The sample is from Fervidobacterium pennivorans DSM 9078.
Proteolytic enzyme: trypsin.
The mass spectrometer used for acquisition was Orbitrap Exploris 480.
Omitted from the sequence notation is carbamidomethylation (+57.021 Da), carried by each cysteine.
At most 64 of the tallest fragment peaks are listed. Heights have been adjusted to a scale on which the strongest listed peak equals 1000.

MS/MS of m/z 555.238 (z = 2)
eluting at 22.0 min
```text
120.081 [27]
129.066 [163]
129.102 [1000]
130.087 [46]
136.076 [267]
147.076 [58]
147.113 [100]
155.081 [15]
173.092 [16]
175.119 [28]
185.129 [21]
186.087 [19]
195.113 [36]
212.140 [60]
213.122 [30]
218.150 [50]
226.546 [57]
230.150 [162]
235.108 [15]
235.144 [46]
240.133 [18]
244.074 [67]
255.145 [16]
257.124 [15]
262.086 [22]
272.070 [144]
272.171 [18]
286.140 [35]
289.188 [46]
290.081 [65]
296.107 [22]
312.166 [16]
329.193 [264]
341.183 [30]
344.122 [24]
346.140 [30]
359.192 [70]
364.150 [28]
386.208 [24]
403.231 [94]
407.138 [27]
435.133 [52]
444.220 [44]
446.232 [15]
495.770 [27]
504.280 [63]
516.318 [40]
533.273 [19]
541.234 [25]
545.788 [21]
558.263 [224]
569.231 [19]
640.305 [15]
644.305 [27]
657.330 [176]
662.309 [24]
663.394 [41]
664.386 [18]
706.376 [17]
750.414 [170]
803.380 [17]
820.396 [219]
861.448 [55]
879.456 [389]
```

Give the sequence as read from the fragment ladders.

For precursor m/z 555.238 and charge 2+: neutral mass 1108.461 Da.

y series, C-terminal end first, starting from the mass of water plus a proton (19.018):
y1 175.119: +156.101 = R
y2 272.171: +97.052 = P
y3 329.193: +57.022 = G
y4 444.220: +115.027 = D
y5 558.263: +114.043 = N
y6 657.330: +99.067 = V
y7 820.396: +163.066 = Y
Final y -> MH+: 289.07 = tentatively C(+57.02) + E, order unknown

Putting the steps together: [gap 289.07]YVNDGPR. This is not a full sequence.

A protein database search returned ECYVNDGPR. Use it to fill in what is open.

289.07: EC(cam), 289.073 by calculation
Its calculated mass is 1108.461 Da, and the precursor gives 1108.461.

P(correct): 0.99
Peak annotations: 175.12 y1; 272.17 y2; 329.19 y3; 444.22 y4; 558.26 y5; 657.33 y6; 820.40 y7; 290.08 b2; 255.15 y2-NH3; 312.17 y3-NH3; 541.23 y5-NH3; 640.31 y6-NH3; 272.07 b2-H2O; 435.13 b3-H2O; 262.09 a2; 136.08 Imm-Y